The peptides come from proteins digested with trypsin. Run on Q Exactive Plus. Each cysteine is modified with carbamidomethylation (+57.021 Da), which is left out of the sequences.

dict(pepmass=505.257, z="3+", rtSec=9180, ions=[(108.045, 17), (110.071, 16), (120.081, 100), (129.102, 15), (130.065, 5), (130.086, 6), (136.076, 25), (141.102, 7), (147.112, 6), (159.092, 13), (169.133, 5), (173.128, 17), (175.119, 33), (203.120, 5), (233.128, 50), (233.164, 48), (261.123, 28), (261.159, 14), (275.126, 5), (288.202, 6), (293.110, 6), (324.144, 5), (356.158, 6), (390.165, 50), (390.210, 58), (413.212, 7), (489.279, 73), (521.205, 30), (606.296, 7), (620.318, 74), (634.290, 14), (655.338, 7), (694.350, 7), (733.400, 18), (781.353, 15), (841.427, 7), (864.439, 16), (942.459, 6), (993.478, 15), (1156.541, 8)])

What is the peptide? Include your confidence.
IFPYEMLMVTNR
Match confidence: confident
Next best: -

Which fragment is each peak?
* 120.081 = imm. F
* 620.318 = y5
* 489.279 = y4
* 390.210 = y3
* 390.165 = PYE internal
* 233.128 = PY-CO internal
* 233.164 = a2
* 175.119 = y1
* 521.205 = PYEM internal
* 261.123 = PY internal
* 136.076 = imm. Y
* 733.400 = y6
* 864.439 = y7
* 993.478 = y8
* 781.353 = b6
* 261.159 = b2
* 634.290 = PYEML internal
* 1156.541 = y9
* 293.110 = YE internal

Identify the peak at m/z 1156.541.
For m/z 1156.541, the assignment is y9: the last 9 residues (YEMLMVTNR), charge 1+.

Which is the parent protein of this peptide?
Actin-binding LIM protein 1 (Ablim1, Q8K4G5), residues 798 to 809.

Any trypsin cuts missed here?
It has none.

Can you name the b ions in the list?
b2 and b6.